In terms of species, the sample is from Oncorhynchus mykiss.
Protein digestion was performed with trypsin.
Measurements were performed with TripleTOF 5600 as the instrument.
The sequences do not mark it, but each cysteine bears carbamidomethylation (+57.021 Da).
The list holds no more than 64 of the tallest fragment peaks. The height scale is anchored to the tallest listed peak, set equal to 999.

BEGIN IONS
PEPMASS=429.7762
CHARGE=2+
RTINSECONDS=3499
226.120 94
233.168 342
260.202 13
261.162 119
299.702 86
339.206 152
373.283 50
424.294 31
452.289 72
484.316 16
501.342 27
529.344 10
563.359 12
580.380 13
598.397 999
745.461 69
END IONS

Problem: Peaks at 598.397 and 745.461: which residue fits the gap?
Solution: The gap comes to 147.064. The residue that fits is phenylalanine (F), residue mass 147.068.

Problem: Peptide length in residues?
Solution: The peptide is 7 residues long.

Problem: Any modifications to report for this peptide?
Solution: No, none.

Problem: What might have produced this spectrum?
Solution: LFPQLIK
Confidence: 99%

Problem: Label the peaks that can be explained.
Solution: internal PQ (226.12), a2 (233.17), b2 (261.16), y5²⁺ (299.70), internal PQL (339.21), y3 (373.28), internal PQLI (452.29), y4-NH3 (484.32), y4 (501.34), y5 (598.40), y6 (745.46)

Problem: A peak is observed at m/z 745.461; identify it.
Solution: The peak at m/z 745.461 is assigned to y6, which represents the last 6 residues (FPQLIK), charge 1+.

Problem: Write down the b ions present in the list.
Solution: b2.

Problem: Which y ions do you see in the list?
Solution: y3, y4, y5 and y6.

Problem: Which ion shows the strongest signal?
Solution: The m/z 598.397 peak is y5, meaning the last 5 residues (PQLIK), charge 1+.